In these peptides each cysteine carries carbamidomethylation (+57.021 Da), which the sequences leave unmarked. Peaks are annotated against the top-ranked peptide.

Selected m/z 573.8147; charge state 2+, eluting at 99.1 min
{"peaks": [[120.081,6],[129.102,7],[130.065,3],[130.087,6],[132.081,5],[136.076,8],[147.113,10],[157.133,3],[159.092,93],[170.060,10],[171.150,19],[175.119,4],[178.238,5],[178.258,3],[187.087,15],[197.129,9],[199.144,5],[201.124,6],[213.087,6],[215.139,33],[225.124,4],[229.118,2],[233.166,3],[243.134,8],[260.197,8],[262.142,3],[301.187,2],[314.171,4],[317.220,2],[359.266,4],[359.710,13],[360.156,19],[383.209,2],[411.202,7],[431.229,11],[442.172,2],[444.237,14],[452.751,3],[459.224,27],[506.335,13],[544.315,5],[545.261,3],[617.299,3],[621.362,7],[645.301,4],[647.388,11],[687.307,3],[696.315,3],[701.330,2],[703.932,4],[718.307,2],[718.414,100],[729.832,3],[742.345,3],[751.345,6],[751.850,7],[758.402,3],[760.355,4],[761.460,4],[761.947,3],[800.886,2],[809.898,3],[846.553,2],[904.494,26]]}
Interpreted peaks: 147.113 [y1] | 260.197 [y2] | 359.266 [y3] | 506.335 [y4] | 621.362 [y5] | 718.414 [y6] | 359.710 [y6²⁺] | 904.494 [y7] | 452.751 [y7²⁺] | 243.134 [b2] | 129.102 [y1-H2O] | 130.087 [y1-NH3] | 444.237 [y7-NH3²⁺] | 225.124 [b2-H2O] | 411.202 [b3-H2O] | 215.139 [a2] | 213.087 [int(PD)] | 360.156 [int(PDF)] | 459.224 [int(PDFV)] | 120.081 [immonium F] | 159.092 [immonium W]
Ranked matches:
- ELWPDFVIK	confident
Mods: none | Chemical formula: C57H83N11O14 | Precursor mass error: +2.4 ppm | Matched intensity: 67% | Cleavages seen: 7 of 8 | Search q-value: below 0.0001 | From protein: Sulfur carrier protein ThiS (Moth_1662, Q2RHX5) | Position in protein: 44-52 | Protein's organism: Moorella thermoacetica | Neutral mass: 1145.615 Da

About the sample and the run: The biological source of the sample is Moorella thermoacetica ATCC 39073. Recorded for this sample: strain: ATCC 39073. Protease used: trypsin. Fragmentation: HCD; instrument: Orbitrap Fusion Lumos.